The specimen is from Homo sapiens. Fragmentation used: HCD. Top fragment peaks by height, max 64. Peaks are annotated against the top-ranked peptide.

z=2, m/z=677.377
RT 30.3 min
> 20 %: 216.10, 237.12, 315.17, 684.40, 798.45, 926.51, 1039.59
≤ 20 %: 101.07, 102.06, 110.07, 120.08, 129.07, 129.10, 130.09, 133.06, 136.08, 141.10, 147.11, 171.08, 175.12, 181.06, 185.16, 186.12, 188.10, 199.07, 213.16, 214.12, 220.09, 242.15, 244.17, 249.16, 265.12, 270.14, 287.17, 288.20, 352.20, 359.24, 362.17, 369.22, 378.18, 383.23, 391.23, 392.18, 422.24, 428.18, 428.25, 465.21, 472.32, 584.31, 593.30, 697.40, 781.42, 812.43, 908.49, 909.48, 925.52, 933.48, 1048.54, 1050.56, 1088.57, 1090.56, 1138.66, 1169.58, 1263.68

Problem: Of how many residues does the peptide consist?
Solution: Its length is 12 residues.

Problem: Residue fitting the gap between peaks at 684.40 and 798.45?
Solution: The spacing comes out at 114.05. That corresponds to asparagine (N), residue mass 114.04.

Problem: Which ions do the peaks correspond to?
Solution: 175.12 y1 +R | 288.20 y2 +L | 359.24 y3 +A | 472.32 y4 +L | 684.40 y6 +PD | 798.45 y7 +N | 926.51 y8 +Q | 1039.59 y9 +L | 1138.66 y10 +V | 216.10 b2 +TN | 315.17 b3 +V | 428.25 b4 +L | 781.42 y7-NH3 | 908.49 y8-H2O | 909.48 y8-NH3 | 199.07 b2-NH3 | 1048.54 b10-H2O | 188.10 a2 | 287.17 a3 | 185.16 VL-CO internal | 186.12 NV-CO internal | 213.16 VL internal | 214.12 NV internal | 242.15 LQ internal | 101.07 Imm-Q

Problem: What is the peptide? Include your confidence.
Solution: TNVLQNPDLALR
Reliability: 99%
Another precursor seems to contribute: TYYLDITNPPR (2+, m/z 676.85): 265.12 b2 | 369.22 y3 | 428.18 b3 | 584.31 y5 | 697.40 y6 | 812.43 y7 | 1088.57 y9